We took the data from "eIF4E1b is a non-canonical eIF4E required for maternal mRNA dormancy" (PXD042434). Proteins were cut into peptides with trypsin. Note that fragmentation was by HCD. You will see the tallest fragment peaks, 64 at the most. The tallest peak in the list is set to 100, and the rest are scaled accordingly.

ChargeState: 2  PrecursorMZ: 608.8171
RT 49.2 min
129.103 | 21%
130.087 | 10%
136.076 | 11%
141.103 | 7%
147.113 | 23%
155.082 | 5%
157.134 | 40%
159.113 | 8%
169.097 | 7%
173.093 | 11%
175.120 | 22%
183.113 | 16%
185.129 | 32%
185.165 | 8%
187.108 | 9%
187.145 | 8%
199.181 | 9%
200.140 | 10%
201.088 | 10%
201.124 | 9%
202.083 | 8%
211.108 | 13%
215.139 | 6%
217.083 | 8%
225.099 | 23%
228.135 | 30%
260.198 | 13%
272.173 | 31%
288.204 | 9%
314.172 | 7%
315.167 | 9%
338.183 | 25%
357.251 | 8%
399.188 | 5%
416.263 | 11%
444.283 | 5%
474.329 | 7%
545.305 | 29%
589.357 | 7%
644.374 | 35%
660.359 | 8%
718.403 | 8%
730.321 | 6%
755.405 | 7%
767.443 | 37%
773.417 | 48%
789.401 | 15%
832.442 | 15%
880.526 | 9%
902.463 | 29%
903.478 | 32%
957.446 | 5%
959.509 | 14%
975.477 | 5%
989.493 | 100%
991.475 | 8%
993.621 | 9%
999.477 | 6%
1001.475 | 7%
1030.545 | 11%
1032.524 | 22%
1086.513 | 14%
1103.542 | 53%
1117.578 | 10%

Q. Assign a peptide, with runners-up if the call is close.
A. INSEEVEQLR (confidence 90%)

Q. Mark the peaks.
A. {"y1": 175.120, "a2": 200.140, "int NS": 202.083, "b2-17": 211.108, "int SE": 217.083, "b2": 228.135, "y2": 288.204, "b3": 315.167, "y3": 416.263, "y4": 545.305, "y5": 644.374, "y6-18": 755.405, "y6": 773.417, "y7": 902.463, "y8": 989.493, "y9-17": 1086.513, "y9": 1103.542}
Apparently also in the isolation window: VSAGLESESPLK/2 at m/z 608.83, with y1 147.113, b2 187.108, y2 260.198, y3 357.251, y4 444.283, y6 660.359, y7 789.401, y9 959.509, y10 1030.545, y11 1117.578